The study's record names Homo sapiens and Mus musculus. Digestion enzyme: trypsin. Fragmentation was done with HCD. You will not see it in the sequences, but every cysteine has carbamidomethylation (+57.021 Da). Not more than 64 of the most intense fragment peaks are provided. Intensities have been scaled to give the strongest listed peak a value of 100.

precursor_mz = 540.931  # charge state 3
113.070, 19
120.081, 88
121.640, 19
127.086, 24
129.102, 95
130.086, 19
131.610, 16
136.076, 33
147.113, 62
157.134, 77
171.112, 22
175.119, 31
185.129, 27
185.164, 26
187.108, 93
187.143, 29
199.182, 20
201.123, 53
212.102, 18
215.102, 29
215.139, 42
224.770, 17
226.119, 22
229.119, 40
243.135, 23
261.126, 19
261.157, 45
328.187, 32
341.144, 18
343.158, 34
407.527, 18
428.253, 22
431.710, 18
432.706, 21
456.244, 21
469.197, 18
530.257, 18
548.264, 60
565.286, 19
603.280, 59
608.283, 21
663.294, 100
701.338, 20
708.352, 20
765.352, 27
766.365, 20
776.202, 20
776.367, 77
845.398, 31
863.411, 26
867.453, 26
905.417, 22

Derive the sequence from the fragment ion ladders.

The precursor m/z of 540.931 at charge 3+ translates to a neutral mass of 1619.771 Da.

Reading from the C-terminal end, the y series starts at water plus a proton (19.018):
y1 147.113: +128.095 = K
y2 261.157: +114.044 = N
y ion 548.264: +287.107 = a gap that may be T + W (this step gives no order)
y ion 663.294: +115.030 = D
y ion 776.367: +113.073 = L/I
y ion 905.417: +129.050 = E
Intact peptide (MH+) less the final y ion: 715.36 = a gap of unknown composition

b-ion ladder, read starting at the N-terminus, from a single proton (1.007):
b2 229.119: +228.112 = a gap that may be D + L/I, or E + V, or M + P (this step gives no order)
b3 343.158: +114.039 = N
b4 456.244: +113.086 = L/I
b5 603.280: +147.036 = M(+15.99)
b7 845.398: +242.118 = a gap that may be E + L/I, or K + N, or N + Q (this step gives no order)

From b 603.280, y 905.417 and the neutral mass: 113.09 = L/I

The steps fix <228.112>NLM[+15.9949]LELD<287.107>NK, where a mass stands for residues that they leave open. L is written for L/I.

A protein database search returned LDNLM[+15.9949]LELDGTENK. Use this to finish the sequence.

228.112 = LD (calculated 228.111)
287.107 = GTE (calculated 287.112)
The peptide's calculated mass is 1619.771 Da.

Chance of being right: 99%
Fragment annotation:
663.294 y6
129.102 y1-H2O
776.367 y7
147.113 y1
548.264 y5
603.280 b5
201.123 a2
261.157 y2
229.119 b2
343.158 b3
845.398 b7
428.253 a4
905.417 y8
456.244 b4
130.086 y1-NH3
530.257 y5-H2O